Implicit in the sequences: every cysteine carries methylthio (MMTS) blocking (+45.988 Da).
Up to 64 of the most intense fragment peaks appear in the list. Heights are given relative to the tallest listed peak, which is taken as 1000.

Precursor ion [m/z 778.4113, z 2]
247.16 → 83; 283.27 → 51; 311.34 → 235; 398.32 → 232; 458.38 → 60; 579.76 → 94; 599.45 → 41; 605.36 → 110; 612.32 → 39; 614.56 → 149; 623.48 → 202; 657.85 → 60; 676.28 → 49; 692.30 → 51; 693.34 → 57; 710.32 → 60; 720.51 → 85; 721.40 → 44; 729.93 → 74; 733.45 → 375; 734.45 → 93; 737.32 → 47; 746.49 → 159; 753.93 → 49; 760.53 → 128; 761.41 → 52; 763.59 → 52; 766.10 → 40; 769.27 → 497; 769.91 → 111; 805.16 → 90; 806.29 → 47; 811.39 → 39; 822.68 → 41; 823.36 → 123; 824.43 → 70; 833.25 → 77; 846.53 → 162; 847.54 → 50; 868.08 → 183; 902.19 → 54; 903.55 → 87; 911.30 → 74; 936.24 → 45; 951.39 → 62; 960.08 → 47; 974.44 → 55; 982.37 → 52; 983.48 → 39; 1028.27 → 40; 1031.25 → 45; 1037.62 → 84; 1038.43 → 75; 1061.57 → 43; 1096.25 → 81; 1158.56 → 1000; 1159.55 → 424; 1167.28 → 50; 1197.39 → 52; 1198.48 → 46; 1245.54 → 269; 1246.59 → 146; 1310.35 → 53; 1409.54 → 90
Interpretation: M[+15.9949]YSPSQIGAFVLVK
P(correct): 99%
PTMs: oxidation on M1 | Monoisotopic mass: 1554.8116 Da | Bond coverage: 11 of 13 | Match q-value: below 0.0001 | Measured neutral mass: 1554.808 Da
Annotation: 458.38 y4, 605.36 y5 +F, 676.28 y6 +A, 733.45 y7 +G, 846.53 y8 +I, 974.44 y9 +Q, 1061.57 y10 +S, 1158.56 y11 +P, 579.76 y11(2+), 1245.54 y12 +S, 623.48 y12(2+), 311.34 b2 +M[+15.9949]Y, 398.32 b3 +S, 710.32 b6 +PSQ, 823.36 b7 +I, 951.39 b9 +GA, 1197.39 b11 +FV, 1409.54 b13 +LV, 614.56 y12-H2O(2+), 692.30 b6-H2O, 693.34 b6-NH3, 805.16 b7-H2O, 283.27 a2, 769.27 parent-H2O(2+), 734.45 y7 13C, 824.43 b7 13C, 847.54 y8 13C, 1159.55 y11 13C, 1198.48 b11 13C, 1246.59 y12 13C

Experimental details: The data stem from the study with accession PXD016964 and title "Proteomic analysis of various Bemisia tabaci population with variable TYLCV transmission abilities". The sample was sourced from Bemisia tabaci. The sample: material: whole adult insects; medium: cotton seedlings. Digestion: trypsin. Spectrometer: LTQ Orbitrap Velos. Fragments were measured at unit resolution, so match them within 0.5 m/z.